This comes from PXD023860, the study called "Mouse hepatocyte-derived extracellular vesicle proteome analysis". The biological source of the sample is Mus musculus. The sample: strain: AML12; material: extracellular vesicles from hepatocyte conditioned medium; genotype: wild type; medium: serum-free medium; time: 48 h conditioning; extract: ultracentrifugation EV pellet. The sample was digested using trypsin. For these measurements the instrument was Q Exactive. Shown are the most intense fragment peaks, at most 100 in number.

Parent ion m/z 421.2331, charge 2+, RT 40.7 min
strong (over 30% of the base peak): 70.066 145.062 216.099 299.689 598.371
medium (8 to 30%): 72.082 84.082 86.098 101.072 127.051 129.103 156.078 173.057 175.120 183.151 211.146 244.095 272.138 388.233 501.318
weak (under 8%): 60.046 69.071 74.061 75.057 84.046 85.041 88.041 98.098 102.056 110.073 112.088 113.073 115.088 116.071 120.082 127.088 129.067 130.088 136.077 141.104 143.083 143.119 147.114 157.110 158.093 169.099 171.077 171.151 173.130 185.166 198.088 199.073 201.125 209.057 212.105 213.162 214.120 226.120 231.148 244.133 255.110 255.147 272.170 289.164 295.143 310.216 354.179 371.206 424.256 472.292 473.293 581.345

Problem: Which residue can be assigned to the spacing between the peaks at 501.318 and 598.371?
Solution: The residue matching the gap of 97.053 is proline (P), residue mass 97.053.

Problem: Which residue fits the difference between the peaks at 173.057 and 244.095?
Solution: Difference 71.038, in line with alanine (A) (residue mass 71.037).

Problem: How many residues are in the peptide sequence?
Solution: Its length is 7 residues.

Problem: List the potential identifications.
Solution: [+57.0215]-DAPIVNR, 85%; alternatively D[+57.0215]APIVNR, 5%
Positional isomers that this scan does not fully resolve.

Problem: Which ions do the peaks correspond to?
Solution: 70.066 immonium P, 72.082 immonium V, 86.098 immonium L/I, 88.041 immonium D, 112.088 immonium R-NH3, 141.104 internal-AP-CO, 145.062 a1, 157.110 y1-H2O, 158.093 y1-NH3, 169.099 internal-AP, 173.057 b1, 175.120 y1, 183.151 internal-PI-CO, 185.166 internal-IV-CO, 211.146 internal-PI, 213.162 internal-IV, 214.120 internal-VN, 216.099 a2, 244.095 b2, 272.138 y2-NH3, 289.164 y2, 299.689 y5^2, 310.216 internal-PIV, 371.206 y3-NH3, 388.233 y3, 424.256 internal-PIVN, 501.318 y4, 581.345 y5-NH3, 598.371 y5

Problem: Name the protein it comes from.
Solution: Fibronectin (Fn1, P11276), residues 1162 to 1168.

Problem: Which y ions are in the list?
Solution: y1, y2, y3, y4 and y5.

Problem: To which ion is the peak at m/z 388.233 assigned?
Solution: The peak at m/z 388.233 is assigned to y3, which represents the last 3 residues (VNR), charge 1+.

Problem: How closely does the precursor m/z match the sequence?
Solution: The error is +7.5 ppm, given a calculated m/z of 421.2300.